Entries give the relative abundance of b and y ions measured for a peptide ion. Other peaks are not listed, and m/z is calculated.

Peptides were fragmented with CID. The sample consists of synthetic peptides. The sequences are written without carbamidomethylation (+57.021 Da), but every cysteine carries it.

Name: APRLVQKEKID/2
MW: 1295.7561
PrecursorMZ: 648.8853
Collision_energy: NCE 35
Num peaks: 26
247.1288 3 y2
269.1790 1 b5(2+)
325.1983 25 b3
333.2083 3 b6(2+)
375.2238 55 y3
380.7136 2 y6(2+)
397.2558 18 b7(2+)
430.2478 3 y7(2+)
438.2823 14 b4
461.7771 125 b8(2+)
504.2664 42 y4
525.8246 589 b9(2+)
537.3508 76 b5
564.8404 48 y9(2+)
582.3666 999 b10(2+)
613.3668 31 y10(2+)
632.3614 55 y5
665.4093 125 b6
760.4199 8 y6
793.5043 196 b7
859.4883 4 y7
922.5469 169 b8
972.5724 10 y8
1050.6418 10 b9
1128.6736 4 y9
1163.7260 1 b10

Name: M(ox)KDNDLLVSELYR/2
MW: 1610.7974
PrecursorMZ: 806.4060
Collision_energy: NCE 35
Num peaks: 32
276.1376 44 b2
338.1823 73 y2
383.7083 3 y6(2+)
391.1646 70 b3
440.2504 1 y7(2+)
451.2664 165 y3
473.2391 7 b8(2+)
505.2075 62 b4
516.7551 6 b9(2+)
554.3058 9 y9(2+)
580.3090 133 y4
581.2764 33 b10(2+)
611.3273 8 y10(2+)
620.2344 250 b5
637.8185 7 b11(2+)
667.3409 999 y5
719.3502 13 b12(2+)
732.8883 74 y12(2+)
733.3185 175 b6
766.4094 773 y6
846.4026 194 b7
879.4935 492 y7
945.4710 392 b8
992.5775 528 y8
1032.5031 57 b9
1107.6045 148 y9
1161.5457 69 b10
1221.6473 282 y10
1274.6296 62 b11
1336.6743 439 y11
1437.6930 58 b12
1464.7693 14 y12

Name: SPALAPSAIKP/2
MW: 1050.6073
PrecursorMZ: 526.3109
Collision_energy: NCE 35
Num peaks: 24
185.0921 24 b2
244.1656 439 y2
256.1292 84 b3
258.1630 1 y5(2+)
306.6894 9 y6(2+)
342.2080 13 y7(2+)
357.2496 9 y3
369.2133 122 b4
428.2867 9 y4
434.2686 11 y9(2+)
440.2504 222 b5
468.7793 37 b10(2+)
482.7949 57 y10(2+)
515.3188 9 y5
537.3031 3 b6
612.3715 358 y6
624.3351 25 b7
683.4086 318 y7
695.3723 30 b8
796.4927 84 y8
808.4564 999 b9
867.5298 73 y9
936.5513 167 b10
964.5826 1 y10

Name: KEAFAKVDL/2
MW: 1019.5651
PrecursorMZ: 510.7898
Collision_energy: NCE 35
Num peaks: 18
247.1288 229 y2
258.1448 64 b2
329.1819 63 b3
338.1949 2 b6(2+)
346.1973 62 y3
382.2211 7 y7(2+)
387.7291 88 b7(2+)
445.2425 999 b8(2+)
474.2922 150 y4
476.2504 61 b4
545.3293 170 y5
547.2875 145 b5
675.3824 228 b6
692.3978 131 y6
763.4349 508 y7
774.4509 245 b7
889.4778 41 b8
892.4775 609 y8